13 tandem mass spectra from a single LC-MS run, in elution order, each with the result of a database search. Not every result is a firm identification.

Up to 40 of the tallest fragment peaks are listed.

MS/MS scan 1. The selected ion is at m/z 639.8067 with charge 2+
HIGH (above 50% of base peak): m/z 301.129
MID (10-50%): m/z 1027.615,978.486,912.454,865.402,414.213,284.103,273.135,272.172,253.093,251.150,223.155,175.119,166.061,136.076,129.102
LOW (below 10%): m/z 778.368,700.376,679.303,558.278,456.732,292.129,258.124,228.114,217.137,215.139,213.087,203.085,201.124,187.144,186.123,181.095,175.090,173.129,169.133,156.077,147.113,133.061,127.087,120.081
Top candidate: YHISVQNMMR
Chance of being right: 0.99
Chemical formula: C54H87N17O15S2
Error: -1.6 ppm
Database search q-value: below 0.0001
Assigned peaks: y1 = 175.12 | y5 = 679.30 | y6 = 778.37 | y7 = 865.40 | y8 = 978.49 | y9^2 = 558.28 | b2 = 301.13 | b3 = 414.21 | a2 = 273.14 | IS-CO internal = 173.13 | IS internal = 201.12 | HI-CO internal = 223.16 | HI internal = 251.15 | immonium Y = 136.08

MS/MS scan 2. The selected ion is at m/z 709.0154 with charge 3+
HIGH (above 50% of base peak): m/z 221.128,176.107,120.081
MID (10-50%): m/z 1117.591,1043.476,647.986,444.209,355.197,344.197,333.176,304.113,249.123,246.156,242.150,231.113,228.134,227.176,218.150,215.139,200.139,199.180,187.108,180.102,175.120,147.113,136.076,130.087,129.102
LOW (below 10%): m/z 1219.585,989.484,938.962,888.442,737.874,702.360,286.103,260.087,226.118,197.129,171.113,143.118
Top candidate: FTTSDVAAIETDKEGVQN[Deamidated]AK
Chance of being right: 0.90
Chemical formula: C90H145N23O36
Error: +1.0 ppm
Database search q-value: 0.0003
Assigned peaks: y1 = 147.11 | y2 = 218.15 | y3 = 333.18 | y9 = 989.48 | y11 = 1219.59 | y13^2 = 702.36 | y14^2 = 737.87 | y17^2 = 888.44 | y18^2 = 938.96 | b2 = 249.12 | y1-H2O = 129.10 | y1-NH3 = 130.09 | y2-H2O = 200.14 | y4-NH3 = 444.21 | b2-H2O = 231.11 | a2 = 221.13 | VA-CO internal = 143.12 | VA internal = 171.11 | VQ internal = 228.13 | VAA internal = 242.15 | TSD-H2O internal = 286.10 | TSD internal = 304.11 | immonium F = 120.08

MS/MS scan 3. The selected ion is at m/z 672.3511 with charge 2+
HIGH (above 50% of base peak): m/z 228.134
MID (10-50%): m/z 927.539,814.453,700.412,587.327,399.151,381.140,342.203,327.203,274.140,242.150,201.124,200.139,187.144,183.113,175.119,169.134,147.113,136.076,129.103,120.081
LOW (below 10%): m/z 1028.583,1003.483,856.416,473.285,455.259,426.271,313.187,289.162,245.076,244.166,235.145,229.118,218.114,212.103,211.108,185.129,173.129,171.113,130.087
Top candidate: EDATLNLNAINR
Chance of being right: 0.99
Chemical formula: C55H94N18O21
Error: +2.6 ppm
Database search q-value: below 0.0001
Assigned peaks: y1 = 175.12 | y2 = 289.16 | y4 = 473.29 | y5 = 587.33 | y6 = 700.41 | y7 = 814.45 | y8 = 927.54 | y9 = 1028.58 | b2 = 245.08 | b4-H2O = 399.15 | LNLN internal = 455.26

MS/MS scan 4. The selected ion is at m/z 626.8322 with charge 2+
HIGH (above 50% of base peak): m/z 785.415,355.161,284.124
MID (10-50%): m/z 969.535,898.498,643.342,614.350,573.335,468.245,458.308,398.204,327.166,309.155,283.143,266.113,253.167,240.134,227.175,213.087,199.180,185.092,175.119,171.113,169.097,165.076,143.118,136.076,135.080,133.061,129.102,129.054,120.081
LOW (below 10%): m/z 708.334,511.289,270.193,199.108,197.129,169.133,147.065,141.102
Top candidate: DPAALPDDVALR
Chance of being right: 0.99
Chemical formula: C54H89N15O19
Error: +3.1 ppm
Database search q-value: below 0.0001
Assigned peaks: y1 = 175.12 | y4 = 458.31 | y5 = 573.34 | y7 = 785.42 | y8 = 898.50 | y9 = 969.54 | b2 = 213.09 | b3 = 284.12 | b4 = 355.16 | b5 = 468.25 | y2-H2O = 270.19 | b3-H2O = 266.11 | a2 = 185.09 | a4 = 327.17 | PA-CO internal = 141.10 | VA-CO internal = 143.12 | PA internal = 169.10 | VA internal = 171.11 | PAA internal = 240.13

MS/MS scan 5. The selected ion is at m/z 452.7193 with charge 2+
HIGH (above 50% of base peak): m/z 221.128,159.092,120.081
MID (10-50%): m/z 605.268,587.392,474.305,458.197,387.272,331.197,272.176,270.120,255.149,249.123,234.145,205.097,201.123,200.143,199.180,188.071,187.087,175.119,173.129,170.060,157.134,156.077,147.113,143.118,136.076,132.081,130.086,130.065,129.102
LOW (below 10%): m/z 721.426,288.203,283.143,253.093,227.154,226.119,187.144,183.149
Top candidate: WLFSTNH
Chance of being right: 0.75
Assigned peaks: y1 = 156.08 | y2 = 270.12 | y4 = 458.20 | y5 = 605.27 | y2-NH3 = 253.09 | a2 = 272.18 | immonium F = 120.08 | immonium W = 159.09

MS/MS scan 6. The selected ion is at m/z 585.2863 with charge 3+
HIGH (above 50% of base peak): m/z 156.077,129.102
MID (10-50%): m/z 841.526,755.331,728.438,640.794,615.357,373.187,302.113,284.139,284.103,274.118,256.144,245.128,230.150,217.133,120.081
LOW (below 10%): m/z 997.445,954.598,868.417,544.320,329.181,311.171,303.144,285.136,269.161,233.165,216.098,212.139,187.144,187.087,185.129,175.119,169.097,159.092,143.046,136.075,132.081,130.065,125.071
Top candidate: TKPFPWGDGNHTLFH
Chance of being right: 0.90
Chemical formula: C83H112N22O21
Error: -0.1 ppm
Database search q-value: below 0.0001
Assigned peaks: y1 = 156.08 | y2 = 303.14 | y9 = 997.45 | y11^2 = 640.79 | b2 = 230.15 | y2-H2O = 285.14 | b2-H2O = 212.14 | immonium F = 120.08 | immonium W = 159.09

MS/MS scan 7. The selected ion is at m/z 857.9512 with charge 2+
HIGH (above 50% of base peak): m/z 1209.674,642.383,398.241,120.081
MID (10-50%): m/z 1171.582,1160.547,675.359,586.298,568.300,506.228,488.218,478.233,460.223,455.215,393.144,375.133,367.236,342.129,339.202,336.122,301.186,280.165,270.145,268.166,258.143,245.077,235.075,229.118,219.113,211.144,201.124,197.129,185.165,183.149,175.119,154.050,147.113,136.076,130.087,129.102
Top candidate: SM[Oxidation]TGIPEDIIPVAVEK
Chance of being right: 0.90
Chemical formula: C75H127N17O26S
Error: +1.1 ppm
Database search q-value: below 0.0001
Assigned peaks: y1 = 147.11 | y6 = 642.38 | y11 = 1209.67 | b2 = 235.08 | b3 = 336.12 | b4 = 393.14 | b5 = 506.23 | y1-H2O = 129.10 | y1-NH3 = 130.09 | y2-H2O = 258.14 | b4-H2O = 375.13 | b5-H2O = 488.22 | a5 = 478.23 | GIP internal = 268.17 | PED internal = 342.13 | PVAV internal = 367.24 | IPED internal = 455.22 | PEDII internal = 568.30

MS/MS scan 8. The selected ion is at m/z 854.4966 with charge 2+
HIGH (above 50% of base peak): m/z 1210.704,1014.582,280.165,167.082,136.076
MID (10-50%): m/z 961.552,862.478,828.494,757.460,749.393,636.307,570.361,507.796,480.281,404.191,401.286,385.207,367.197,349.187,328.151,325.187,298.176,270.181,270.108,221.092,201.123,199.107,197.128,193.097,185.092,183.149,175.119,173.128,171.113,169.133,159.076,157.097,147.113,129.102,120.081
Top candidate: SLPSLPVPALEESLKK
Chance of being right: 0.90
Chemical formula: C78H134N18O24
Error: -1.9 ppm
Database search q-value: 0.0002
Assigned peaks: y1 = 147.11 | y9 = 1014.58 | y9^2 = 507.80 | y11 = 1210.70 | b2 = 201.12 | b3 = 298.18 | b4 = 385.21 | y1-H2O = 129.10 | b3-H2O = 280.17 | b4-H2O = 367.20 | b5-H2O = 480.28 | a2 = 173.13 | a3 = 270.18 | PS-CO internal = 157.10 | PS-H2O internal = 167.08 | PV-CO internal = 169.13 | PS internal = 185.09 | PV internal = 197.13

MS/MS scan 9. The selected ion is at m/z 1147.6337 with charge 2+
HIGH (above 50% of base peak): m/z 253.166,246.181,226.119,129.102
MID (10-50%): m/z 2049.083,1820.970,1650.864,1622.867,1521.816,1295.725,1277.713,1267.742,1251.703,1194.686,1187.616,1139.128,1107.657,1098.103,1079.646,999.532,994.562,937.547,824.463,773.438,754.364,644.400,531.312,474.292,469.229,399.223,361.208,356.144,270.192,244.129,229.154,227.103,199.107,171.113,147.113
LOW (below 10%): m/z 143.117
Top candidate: LRPTLNELGISTPEELGLDKV
Chance of being right: 0.99
Chemical formula: C101H172N26O34
Error: -0.0 ppm
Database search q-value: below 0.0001
Assigned peaks: y2 = 246.18 | y3 = 361.21 | y4 = 474.29 | y5 = 531.31 | y6 = 644.40 | y7 = 773.44 | y9 = 999.53 | y11 = 1187.62 | b2 = 270.19 | b7 = 824.46 | b8 = 937.55 | b9 = 994.56 | b10 = 1107.66 | b11 = 1194.69 | b12 = 1295.73 | b14 = 1521.82 | b15 = 1650.86 | b17 = 1820.97 | b19 = 2049.08 | y2-NH3 = 229.15 | b2-NH3 = 253.17 | b12-H2O = 1277.71 | a12 = 1267.74 | a15 = 1622.87 | precursor-NH3^2 = 1139.13 | LG-CO internal = 143.12 | LG internal = 171.11 | PT internal = 199.11 | PE internal = 227.10 | DK internal = 244.13 | PEE internal = 356.14 | ISTP internal = 399.22 | PEEL internal = 469.23

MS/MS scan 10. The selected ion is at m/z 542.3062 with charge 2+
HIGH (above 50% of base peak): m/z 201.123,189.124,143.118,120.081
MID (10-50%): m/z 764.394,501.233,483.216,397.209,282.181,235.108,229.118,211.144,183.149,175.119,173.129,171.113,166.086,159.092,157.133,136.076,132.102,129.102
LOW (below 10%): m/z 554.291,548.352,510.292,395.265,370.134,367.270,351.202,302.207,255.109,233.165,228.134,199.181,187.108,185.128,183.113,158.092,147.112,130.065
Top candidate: DLGGSAPLAIGL
Chance of being right: 0.90
Chemical formula: C48H82N12O16
Error: +0.6 ppm
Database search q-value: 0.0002
Assigned peaks: y1 = 132.10 | y2 = 189.12 | y3 = 302.21 | b2 = 229.12 | b6 = 501.23 | y2-H2O = 171.11 | b6-H2O = 483.22 | b9-H2O = 764.39 | a2 = 201.12 | LGG internal = 228.13 | APL internal = 282.18 | PLAI internal = 395.27

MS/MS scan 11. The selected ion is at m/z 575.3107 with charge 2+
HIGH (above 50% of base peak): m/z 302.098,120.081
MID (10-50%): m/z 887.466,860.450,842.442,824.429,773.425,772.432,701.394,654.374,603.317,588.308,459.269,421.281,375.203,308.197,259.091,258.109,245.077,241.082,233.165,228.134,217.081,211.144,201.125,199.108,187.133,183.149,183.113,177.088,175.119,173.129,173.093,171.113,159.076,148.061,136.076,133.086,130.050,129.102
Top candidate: TPIGSFLGSLAS
Chance of being right: 0.85
Chemical formula: C52H84N12O17
Error: -0.8 ppm
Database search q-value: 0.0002
Assigned peaks: y2 = 177.09 | b2 = 199.11 | b6 = 603.32 | b8 = 773.43 | b9 = 860.45 | y2-H2O = 159.08 | b9-H2O = 842.44 | a2 = 171.11 | immonium F = 120.08

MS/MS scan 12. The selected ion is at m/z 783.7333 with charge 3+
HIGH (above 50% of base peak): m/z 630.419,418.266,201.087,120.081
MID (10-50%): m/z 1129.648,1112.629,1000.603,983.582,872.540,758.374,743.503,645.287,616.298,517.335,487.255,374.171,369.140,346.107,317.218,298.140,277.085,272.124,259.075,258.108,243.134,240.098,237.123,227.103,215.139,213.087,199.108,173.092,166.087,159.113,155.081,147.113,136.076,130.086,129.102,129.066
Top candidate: AEAPEFIEM[Oxidation]SVEQEILVTGIK
Chance of being right: 0.99
Chemical formula: C104H169N23O36S
Error: -1.7 ppm
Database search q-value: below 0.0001
Assigned peaks: y1 = 147.11 | y3 = 317.22 | y3^2 = 159.11 | y4 = 418.27 | y5 = 517.34 | y6 = 630.42 | y7 = 743.50 | y8 = 872.54 | y9 = 1000.60 | y10 = 1129.65 | b2 = 201.09 | b3 = 272.12 | b6 = 645.29 | b7 = 758.37 | y1-H2O = 129.10 | y1-NH3 = 130.09 | y9-NH3 = 983.58 | y10-NH3 = 1112.63 | a2 = 173.09 | PE-CO internal = 199.11 | IE-CO internal = 215.14 | PE internal = 227.10 | EQ-H2O internal = 240.10 | IE internal = 243.13 | EQ internal = 258.11 | EM[Oxidation]-H2O internal = 259.08 | EM[Oxidation] internal = 277.09 | EAP internal = 298.14 | PEF internal = 374.17 | PEFI internal = 487.26 | PEFIE internal = 616.30 | immonium F = 120.08

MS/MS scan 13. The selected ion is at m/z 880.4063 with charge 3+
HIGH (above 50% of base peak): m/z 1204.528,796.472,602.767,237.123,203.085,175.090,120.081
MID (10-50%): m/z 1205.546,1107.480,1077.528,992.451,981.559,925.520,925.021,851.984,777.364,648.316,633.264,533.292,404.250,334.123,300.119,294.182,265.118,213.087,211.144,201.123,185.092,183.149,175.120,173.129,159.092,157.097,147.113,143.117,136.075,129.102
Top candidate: MAMPSWFDIVGLSPDSQEDESGIK
Chance of being right: 0.90
Chemical formula: C115H175N27O40S2
Error: +1.5 ppm
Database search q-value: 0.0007
Assigned peaks: y1 = 147.11 | y4 = 404.25 | y5 = 533.29 | y6 = 648.32 | y7 = 777.36 | y9 = 992.45 | y10 = 1107.48 | y11 = 1204.53 | y11^2 = 602.77 | b2 = 203.09 | b3 = 334.12 | y1-H2O = 129.10 | a2 = 175.09 | VG internal = 157.10 | LS-CO internal = 173.13 | PS internal = 185.09 | LS internal = 201.12 | PD internal = 213.09 | SPD internal = 300.12 | PSWFD internal = 633.26 | immonium F = 120.08 | immonium W = 159.09

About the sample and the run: The sample originates from Mus musculus. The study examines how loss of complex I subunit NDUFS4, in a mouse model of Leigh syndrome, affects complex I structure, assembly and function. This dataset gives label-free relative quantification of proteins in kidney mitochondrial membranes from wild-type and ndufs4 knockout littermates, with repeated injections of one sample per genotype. The sample: material: kidney mitochondrial membranes; genotype: wild type; health: healthy; time: age 4-5 weeks. The digestion used trypsin. Instrument and fragmentation method: Q Exactive HF, HCD.